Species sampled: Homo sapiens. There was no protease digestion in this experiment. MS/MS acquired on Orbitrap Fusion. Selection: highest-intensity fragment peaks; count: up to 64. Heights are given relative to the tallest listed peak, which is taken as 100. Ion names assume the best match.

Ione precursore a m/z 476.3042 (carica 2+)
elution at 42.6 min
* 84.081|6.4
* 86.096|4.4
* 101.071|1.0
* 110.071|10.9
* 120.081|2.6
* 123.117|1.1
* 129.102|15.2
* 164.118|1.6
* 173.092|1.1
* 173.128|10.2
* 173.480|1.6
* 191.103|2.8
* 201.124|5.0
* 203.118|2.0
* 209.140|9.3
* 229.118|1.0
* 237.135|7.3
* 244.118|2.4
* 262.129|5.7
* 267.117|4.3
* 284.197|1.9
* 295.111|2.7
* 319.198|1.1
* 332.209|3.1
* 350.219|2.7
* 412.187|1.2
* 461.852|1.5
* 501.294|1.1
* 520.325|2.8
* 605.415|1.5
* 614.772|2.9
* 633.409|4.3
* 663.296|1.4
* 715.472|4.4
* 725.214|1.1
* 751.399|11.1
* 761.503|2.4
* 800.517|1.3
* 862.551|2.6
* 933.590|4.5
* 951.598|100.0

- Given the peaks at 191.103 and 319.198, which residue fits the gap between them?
  The spacing comes out at 128.095. That corresponds to lysine (K), residue mass 128.095.

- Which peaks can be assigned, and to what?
  84.081 is imm. K-NH3 | 86.096 is imm. L/I | 110.071 is imm. H | 173.092 is y2-H2O | 191.103 is y2 | 209.140 is a2 | 237.135 is b2 | 284.197 is int. IIG | 319.198 is y3 | 332.209 is b3-H2O | 350.219 is b3 | 520.325 is b5 | 605.415 is a6 | 633.409 is b6 | 715.472 is y7 | 761.503 is b7 | 862.551 is b8 | 951.598 is p

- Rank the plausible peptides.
  HVIIGLKTA
Estimated confidence: very strong, 99%
Close rivals: none

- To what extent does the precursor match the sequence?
  m/z (calc) = 476.3029; error = +2.7 ppm.